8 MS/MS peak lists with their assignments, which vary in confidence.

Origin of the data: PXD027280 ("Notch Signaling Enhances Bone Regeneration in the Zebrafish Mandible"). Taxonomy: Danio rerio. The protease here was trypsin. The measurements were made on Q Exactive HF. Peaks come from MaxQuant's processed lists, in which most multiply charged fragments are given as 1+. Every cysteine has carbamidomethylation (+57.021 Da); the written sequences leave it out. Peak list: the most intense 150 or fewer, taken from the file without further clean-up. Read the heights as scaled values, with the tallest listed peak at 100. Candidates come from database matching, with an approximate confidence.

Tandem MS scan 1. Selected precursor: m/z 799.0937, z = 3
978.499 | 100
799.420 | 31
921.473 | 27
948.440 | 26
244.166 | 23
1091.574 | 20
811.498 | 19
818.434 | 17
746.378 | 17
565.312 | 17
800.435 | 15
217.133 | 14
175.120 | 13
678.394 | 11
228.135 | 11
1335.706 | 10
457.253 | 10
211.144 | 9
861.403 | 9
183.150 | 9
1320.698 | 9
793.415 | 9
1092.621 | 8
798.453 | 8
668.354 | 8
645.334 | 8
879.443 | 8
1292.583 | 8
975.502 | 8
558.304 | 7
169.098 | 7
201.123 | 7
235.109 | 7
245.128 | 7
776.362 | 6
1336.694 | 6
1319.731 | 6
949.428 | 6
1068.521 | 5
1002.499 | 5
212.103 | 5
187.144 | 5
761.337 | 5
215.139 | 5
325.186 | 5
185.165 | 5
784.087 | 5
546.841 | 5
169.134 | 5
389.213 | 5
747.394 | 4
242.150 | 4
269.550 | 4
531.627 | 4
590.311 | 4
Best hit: AALSSFQLIEPFLGGADLNYIR
Chance of being right: 0.90
Elemental formula: C111H171N27O32
Source protein: Uncharacterized protein mslna (mslna, A0AC58J3J9)
Peak identities:
mz,ion
175.120,y1
201.123,LS internal
217.133,PF-CO internal
228.135,LN internal
235.109,SF internal
242.150,QL internal
245.128,PF internal
325.186,b4-H2O
565.312,y4
668.354,y12 2+
678.394,y5
793.415,y6
818.434,b8
921.473,y8
978.499,y9
1091.574,y10
1335.706,y12

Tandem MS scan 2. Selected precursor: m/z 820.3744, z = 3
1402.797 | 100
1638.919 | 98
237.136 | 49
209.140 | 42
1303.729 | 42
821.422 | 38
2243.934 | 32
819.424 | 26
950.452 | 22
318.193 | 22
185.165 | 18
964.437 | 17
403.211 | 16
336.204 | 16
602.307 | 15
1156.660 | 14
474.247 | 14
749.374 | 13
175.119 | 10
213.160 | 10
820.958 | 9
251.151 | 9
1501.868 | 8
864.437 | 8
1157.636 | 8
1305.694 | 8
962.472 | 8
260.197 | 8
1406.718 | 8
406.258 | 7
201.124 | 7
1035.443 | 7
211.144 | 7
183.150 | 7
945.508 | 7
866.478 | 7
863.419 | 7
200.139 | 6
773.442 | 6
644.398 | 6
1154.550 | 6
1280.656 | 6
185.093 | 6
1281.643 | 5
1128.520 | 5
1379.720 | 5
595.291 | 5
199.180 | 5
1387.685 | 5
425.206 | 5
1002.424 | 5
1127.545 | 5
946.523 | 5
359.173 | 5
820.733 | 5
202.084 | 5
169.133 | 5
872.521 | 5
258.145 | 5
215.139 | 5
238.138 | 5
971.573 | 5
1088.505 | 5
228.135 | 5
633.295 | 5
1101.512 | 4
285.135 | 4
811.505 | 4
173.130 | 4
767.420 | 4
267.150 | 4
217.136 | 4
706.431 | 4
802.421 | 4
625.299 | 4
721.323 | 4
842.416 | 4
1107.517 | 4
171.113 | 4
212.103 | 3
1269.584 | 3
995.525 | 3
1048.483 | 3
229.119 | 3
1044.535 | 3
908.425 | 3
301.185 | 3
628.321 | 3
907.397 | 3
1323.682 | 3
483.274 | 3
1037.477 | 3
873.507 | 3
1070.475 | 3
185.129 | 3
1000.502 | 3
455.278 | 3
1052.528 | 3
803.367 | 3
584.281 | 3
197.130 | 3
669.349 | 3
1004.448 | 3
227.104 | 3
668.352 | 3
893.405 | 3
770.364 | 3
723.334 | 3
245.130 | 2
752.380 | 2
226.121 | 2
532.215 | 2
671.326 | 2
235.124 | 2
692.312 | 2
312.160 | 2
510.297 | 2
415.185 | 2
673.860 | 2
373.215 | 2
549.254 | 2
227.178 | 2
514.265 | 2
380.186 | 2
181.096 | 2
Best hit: GAEPFNGPVGTYDGFSNFQAPMR
Chance of being right: 0.90
Elemental formula: C110H155N29O34S
Source protein: IST1 homolog (ist1, Q7ZVT1)
Peak identities:
mz,ion
175.119,y1
403.211,y3
474.247,y4
602.307,y5
749.374,y6
863.419,y7
908.425,b10-H2O
950.452,y8
1101.512,y20 2+
1154.550,y10

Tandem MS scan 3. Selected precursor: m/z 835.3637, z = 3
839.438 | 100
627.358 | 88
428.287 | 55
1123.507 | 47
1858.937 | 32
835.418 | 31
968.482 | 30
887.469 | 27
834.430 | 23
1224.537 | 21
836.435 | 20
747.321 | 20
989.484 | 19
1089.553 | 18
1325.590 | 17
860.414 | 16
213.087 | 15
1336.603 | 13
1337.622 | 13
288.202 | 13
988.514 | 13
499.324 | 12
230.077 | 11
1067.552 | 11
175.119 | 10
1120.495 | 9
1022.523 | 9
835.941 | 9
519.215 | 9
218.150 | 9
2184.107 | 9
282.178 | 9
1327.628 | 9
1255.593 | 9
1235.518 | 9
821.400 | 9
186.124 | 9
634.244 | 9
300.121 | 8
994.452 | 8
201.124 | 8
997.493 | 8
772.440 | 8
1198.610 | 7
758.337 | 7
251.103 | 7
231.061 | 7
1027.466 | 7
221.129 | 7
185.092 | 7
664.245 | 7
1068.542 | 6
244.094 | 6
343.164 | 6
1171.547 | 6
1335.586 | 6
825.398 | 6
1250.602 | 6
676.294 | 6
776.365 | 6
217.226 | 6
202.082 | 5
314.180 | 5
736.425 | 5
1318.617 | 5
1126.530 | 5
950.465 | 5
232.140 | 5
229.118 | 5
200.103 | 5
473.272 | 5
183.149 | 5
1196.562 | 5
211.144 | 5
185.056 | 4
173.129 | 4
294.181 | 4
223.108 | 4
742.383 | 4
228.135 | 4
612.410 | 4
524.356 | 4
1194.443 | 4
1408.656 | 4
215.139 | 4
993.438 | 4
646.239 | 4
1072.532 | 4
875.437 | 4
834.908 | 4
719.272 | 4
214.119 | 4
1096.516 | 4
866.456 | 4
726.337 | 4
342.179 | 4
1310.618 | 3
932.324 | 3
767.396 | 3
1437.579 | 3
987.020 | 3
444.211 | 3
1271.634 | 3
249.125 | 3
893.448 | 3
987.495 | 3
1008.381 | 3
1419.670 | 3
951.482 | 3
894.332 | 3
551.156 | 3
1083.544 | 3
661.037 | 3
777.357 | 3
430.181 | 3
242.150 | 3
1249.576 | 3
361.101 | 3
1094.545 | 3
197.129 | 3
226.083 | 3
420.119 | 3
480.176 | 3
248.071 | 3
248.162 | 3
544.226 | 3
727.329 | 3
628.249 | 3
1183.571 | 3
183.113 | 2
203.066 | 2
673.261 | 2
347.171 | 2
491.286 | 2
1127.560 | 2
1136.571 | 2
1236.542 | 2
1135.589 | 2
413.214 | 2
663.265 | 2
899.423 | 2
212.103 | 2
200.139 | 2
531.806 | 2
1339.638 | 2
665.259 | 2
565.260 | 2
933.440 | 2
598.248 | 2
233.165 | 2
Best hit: MSCGDLTENWNEVEPDPNQLR
Chance of being right: 0.90
Elemental formula: C103H158N30O39S2
Source protein: Homogentisate 1,2-dioxygenase (hgd, Q6P2V4)
Peak identities:
mz,ion
175.119,y1
288.202,y2
314.180,y5 2+
343.164,NEV internal
361.101,b3-H2O
420.119,SCGD internal
551.156,b5
627.358,y5
646.239,b6-H2O
664.245,b6
742.383,y6
839.438,y7
894.332,b8
950.465,y8-H2O
968.482,y8
1008.381,b9
1067.552,y9
1194.443,b10
1310.618,y11

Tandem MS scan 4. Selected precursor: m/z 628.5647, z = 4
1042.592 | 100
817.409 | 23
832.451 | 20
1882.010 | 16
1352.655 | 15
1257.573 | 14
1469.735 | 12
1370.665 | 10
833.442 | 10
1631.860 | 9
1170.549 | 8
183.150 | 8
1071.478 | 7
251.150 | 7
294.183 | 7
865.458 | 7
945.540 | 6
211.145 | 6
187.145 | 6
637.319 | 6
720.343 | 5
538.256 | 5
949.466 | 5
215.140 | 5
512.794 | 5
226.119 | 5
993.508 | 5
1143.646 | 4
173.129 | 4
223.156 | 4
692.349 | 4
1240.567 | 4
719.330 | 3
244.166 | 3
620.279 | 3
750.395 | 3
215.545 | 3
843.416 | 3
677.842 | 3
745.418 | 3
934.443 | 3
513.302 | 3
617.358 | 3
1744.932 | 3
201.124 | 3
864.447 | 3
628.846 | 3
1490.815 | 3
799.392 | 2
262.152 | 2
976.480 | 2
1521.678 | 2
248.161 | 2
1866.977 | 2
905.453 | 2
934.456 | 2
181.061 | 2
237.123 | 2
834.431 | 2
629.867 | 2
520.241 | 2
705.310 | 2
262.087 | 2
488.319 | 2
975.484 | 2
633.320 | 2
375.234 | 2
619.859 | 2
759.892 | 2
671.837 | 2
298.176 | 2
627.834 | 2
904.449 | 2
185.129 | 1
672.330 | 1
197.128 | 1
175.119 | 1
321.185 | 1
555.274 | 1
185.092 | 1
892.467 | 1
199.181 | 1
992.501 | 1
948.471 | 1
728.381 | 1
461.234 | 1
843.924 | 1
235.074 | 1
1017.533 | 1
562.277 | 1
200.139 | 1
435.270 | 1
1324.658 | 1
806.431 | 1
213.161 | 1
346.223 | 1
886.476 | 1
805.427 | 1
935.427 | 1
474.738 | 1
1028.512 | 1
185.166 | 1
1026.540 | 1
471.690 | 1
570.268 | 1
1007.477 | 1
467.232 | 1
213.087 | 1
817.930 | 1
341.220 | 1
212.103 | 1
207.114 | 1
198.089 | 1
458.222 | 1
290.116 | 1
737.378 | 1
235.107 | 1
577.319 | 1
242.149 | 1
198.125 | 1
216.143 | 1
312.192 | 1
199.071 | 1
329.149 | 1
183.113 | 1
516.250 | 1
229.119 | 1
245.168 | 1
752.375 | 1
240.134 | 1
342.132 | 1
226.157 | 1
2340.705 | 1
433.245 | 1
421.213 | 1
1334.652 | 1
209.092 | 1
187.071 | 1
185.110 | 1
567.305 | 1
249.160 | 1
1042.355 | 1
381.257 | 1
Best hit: RENFCNIHVSLVPQPSATGEQK
Chance of being right: 0.90
Elemental formula: C107H171N33O35S
Peak identities:
mz,ion
461.234,y4
562.277,y5
620.279,b10-H2O 2+
633.320,y6
720.343,y7
799.392,y8-H2O
817.409,y8
975.484,b17 2+
1071.478,b8
1170.549,b9
1240.567,b10-NH3
1257.573,b10
1324.658,y13-NH3
1352.655,b11-H2O
1370.665,b11
1469.735,b12

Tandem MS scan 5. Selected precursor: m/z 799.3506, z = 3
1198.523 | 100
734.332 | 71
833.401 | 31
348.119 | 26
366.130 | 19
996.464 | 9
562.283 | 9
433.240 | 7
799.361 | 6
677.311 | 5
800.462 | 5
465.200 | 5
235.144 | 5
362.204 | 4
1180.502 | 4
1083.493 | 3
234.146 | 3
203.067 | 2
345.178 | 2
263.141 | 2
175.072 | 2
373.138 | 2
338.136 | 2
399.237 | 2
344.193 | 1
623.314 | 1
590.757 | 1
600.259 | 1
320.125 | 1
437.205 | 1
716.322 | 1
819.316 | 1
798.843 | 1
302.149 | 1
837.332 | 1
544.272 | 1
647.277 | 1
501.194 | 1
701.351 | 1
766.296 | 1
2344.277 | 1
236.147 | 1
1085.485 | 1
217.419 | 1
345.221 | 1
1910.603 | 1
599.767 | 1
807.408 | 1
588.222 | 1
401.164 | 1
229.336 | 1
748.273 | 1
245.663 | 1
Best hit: QEQM(+15.99)QHRPMGDMM(+15.99)LHQGGPR
Chance of being right: 0.10
Could also be: QEQMQHRPMGDM(+15.99)M(+15.99)LHQGGPR (confidence 0.10); QEQM(+15.99)QHRPM(+15.99)GDMMLHQGGPR (confidence 0.10); QEQM(+15.99)QHRPMGDM(+15.99)MLHQGGPR (confidence 0.05)
These differ only in where the modification sits.
Peak identities (best match):
mz,ion
1198.523,parent 2+

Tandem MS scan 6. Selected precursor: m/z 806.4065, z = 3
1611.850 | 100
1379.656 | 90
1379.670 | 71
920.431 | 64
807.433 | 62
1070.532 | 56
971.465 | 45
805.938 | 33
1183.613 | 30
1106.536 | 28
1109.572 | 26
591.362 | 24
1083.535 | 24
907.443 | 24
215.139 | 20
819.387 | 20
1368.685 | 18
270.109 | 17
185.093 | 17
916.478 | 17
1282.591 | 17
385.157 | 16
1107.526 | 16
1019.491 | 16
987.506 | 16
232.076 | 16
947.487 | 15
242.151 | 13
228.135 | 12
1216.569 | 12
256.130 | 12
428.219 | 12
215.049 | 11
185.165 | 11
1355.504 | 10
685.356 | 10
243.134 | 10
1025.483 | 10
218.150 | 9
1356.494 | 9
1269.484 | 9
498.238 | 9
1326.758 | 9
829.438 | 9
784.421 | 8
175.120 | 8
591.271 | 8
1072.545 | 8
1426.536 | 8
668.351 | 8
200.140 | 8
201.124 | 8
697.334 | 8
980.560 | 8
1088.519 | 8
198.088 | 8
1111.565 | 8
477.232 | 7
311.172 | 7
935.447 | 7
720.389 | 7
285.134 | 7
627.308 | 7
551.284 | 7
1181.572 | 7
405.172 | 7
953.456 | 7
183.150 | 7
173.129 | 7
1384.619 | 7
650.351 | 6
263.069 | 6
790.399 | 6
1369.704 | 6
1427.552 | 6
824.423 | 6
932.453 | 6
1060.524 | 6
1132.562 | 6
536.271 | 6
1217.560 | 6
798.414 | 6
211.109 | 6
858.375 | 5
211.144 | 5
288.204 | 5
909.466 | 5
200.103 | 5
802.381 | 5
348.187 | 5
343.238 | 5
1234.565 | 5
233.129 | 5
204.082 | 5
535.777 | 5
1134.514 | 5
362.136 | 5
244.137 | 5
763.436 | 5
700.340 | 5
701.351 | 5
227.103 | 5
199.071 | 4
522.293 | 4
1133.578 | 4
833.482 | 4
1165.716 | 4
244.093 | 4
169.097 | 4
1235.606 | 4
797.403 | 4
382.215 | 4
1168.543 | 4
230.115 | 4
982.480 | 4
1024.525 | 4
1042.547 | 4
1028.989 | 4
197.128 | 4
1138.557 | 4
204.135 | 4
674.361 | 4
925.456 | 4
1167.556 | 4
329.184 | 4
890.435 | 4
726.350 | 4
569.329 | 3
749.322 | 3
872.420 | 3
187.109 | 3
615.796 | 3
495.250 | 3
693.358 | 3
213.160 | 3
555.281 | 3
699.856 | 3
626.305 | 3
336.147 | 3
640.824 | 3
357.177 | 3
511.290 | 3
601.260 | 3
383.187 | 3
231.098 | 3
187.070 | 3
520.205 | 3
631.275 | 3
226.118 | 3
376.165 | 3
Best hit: LPQTATETEVLQSVTEVNENSK
Chance of being right: 0.99
Elemental formula: C101H169N27O41
Source protein: C-1-tetrahydrofolate synthase, cytoplasmic (mthfd1b, Q7ZVV5)
Peak identities:
mz,ion
183.150,a2
211.144,b2
230.115,y4-H2O 2+
311.172,LQS-H2O internal
329.184,LQS internal
348.187,y3
477.232,y4
511.290,b5
591.271,y5
819.387,y7
824.423,b8-H2O
920.431,y8
953.456,b9-H2O
971.465,b9
1019.491,y9
1042.547,a10
1070.532,b10
1088.519,y10-H2O
1106.536,y10
1183.613,b11
1216.569,y11-H2O
1234.565,y11

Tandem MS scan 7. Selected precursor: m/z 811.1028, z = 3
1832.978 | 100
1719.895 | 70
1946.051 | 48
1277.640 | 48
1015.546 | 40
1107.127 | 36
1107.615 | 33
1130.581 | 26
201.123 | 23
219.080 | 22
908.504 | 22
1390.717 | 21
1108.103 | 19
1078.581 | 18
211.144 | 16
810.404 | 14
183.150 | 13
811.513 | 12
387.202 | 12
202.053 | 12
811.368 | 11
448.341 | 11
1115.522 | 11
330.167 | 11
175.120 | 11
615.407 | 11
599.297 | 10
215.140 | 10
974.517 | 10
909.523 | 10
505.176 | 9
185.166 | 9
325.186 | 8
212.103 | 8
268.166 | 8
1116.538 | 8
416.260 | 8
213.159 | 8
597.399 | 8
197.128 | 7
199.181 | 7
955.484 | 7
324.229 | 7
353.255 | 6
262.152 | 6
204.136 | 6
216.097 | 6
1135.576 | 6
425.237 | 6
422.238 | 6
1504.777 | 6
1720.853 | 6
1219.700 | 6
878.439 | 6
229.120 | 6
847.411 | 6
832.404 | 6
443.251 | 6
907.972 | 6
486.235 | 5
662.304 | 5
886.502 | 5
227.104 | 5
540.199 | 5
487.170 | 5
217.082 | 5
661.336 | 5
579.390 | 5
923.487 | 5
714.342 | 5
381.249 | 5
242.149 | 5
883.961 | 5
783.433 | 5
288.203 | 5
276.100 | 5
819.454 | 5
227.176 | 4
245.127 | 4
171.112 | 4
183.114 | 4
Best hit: AM(+15.99)GPLILSELLFDENIRDQIK
Chance of being right: 0.99
Elemental formula: C108H179N27O34S
Source protein: Eukaryotic translation initiation factor 5 (eif5, Q7ZWA9)
Peak identities:
mz,ion
183.114,LS-H2O internal
183.150,PL-CO internal
199.181,LI-CO internal
201.123,LS internal
211.144,PL internal
212.103,b3-CH4SO
217.082,SE internal
219.080,b2
227.176,LI internal
242.149,QI internal
268.166,GPL internal
276.100,b3
324.229,PLI internal
330.167,LSE internal
381.249,GPLI internal
422.238,b5-CH4SO
443.251,ILSE internal
486.235,b5
886.502,y7
907.972,y15-H2O 2+
1015.546,y8
1078.581,y18 2+
1107.127,y19 2+
1130.581,y9
1277.640,y10
1390.717,y11
1719.895,y14
1832.978,y15
1946.051,y16

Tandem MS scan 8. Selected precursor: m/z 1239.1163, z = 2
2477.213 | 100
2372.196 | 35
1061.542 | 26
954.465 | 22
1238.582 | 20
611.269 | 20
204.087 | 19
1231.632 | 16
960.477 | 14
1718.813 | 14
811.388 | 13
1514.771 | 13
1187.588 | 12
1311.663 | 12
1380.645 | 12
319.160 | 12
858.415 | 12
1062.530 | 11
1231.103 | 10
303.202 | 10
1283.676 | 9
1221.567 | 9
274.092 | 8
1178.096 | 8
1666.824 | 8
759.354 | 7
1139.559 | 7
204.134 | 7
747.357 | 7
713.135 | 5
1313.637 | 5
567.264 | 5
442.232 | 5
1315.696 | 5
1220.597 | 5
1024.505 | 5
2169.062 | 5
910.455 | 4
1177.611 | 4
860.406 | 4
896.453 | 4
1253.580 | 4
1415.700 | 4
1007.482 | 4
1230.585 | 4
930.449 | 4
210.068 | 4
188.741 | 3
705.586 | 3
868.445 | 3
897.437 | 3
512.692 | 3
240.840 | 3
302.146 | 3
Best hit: NSTLETLHQNSITQVSIYEGDK
Chance of being right: 0.90
Elemental formula: C105H169N29O40
Source protein: Actin-related protein 2/3 complex subunit (arpc1a, Q7ZUQ0)
Peak identities:
mz,ion
319.160,y3
611.269,y5
811.388,y7
868.445,b16-H2O 2+
896.453,b8
910.455,y8
1007.482,b9-NH3
1024.505,b9
1139.559,y10
1230.585,parent-NH3 2+
1666.824,b15
1718.813,y15
2477.213,parent